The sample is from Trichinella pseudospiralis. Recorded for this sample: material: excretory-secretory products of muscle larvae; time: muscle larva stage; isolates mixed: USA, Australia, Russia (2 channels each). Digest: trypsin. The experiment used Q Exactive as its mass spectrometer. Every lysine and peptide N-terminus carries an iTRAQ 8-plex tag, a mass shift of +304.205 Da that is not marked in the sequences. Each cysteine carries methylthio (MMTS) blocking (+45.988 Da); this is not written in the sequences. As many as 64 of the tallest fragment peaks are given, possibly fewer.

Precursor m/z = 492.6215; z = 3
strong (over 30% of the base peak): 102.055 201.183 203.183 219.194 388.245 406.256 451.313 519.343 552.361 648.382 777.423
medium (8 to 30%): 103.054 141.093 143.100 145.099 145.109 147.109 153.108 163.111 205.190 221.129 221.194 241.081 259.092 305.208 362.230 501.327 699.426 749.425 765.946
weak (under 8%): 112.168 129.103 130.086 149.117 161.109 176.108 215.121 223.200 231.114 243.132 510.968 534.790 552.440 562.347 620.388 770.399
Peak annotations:
immonium E 102.055
intact tag 305.208
b(1) 406.256
y(1) 451.313
b(2)-H2O 501.327
b(2) 519.343
y(2) 552.361
a(3) 620.388
b(3) 648.382
y(3) 699.426
a(4) 749.425
b(4) 777.423
Rank 1: TLEEFTK
Reliability: very high
PTMs: only the fixed ones | Error: -4.5 ppm | Backbone bonds with an ion: 6 of 6 | From protein: Protein disulfide-isomerase (pdi-2, A0A0V1IVF8) | Position in protein: 288-294 | Protein's organism: Trichinella pseudospiralis | Measured neutral mass: 1474.843 Da